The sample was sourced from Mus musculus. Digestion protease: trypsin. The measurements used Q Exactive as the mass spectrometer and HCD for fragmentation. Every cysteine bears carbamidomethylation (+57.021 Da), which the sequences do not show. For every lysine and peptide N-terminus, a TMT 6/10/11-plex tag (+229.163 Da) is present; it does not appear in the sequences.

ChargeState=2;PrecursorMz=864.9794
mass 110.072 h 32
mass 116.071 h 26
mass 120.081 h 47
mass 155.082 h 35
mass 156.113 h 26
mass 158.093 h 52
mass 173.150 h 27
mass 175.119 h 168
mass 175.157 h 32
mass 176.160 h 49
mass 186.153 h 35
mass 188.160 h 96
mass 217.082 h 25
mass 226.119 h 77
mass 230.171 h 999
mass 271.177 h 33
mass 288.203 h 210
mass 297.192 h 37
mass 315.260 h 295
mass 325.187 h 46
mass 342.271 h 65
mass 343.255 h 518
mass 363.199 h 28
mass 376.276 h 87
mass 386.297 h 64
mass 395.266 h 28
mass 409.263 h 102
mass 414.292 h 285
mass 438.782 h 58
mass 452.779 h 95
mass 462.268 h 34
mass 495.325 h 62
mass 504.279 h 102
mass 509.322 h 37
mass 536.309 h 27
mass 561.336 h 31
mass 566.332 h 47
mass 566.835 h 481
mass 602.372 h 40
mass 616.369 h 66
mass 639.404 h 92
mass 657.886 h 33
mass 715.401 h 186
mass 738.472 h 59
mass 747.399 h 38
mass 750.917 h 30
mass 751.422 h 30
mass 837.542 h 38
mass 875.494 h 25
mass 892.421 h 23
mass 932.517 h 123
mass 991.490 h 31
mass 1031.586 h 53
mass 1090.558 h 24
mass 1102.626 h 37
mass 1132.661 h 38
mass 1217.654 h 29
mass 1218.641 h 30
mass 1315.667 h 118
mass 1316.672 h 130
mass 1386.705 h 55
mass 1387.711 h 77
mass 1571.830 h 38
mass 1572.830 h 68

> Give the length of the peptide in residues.
14 residues long.

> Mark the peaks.
y(1) at 175.119 | y(2) at 288.203 | y(4) at 504.279 | y(7) at 892.421 | y(8) at 991.490 | y(9) at 1090.558 | y(12) at 1315.667 | y(13) at 1386.705 | b(1) at 343.255 | b(2) at 414.292 | b(5) at 639.404 | b(6) at 738.472 | b(7) at 837.542 | y(1)-NH3 at 158.093 | y(2)-NH3 at 271.177 | a(1) at 315.260 | a(2) at 386.297 | internal-APG at 226.119 | internal-PGAV at 325.187 | tag ion at 230.171 | y(12) 13C at 1316.672 | y(13) 13C at 1387.711

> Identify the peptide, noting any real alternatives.
IAPGAVVCVESEIR 99%
Further peaks fit a co-eluting peptide: KTESIDVM(+15.99)DAVGSNIVVSTR [z=3] - y(3) at 363.199 | y(4) at 462.268 | y(5) at 561.336 | y(8) at 875.494 | y(9) at 932.517 | y(10) at 1031.586 | y(11) at 1102.626 | b(6) at 1132.661 | y(12) at 1217.654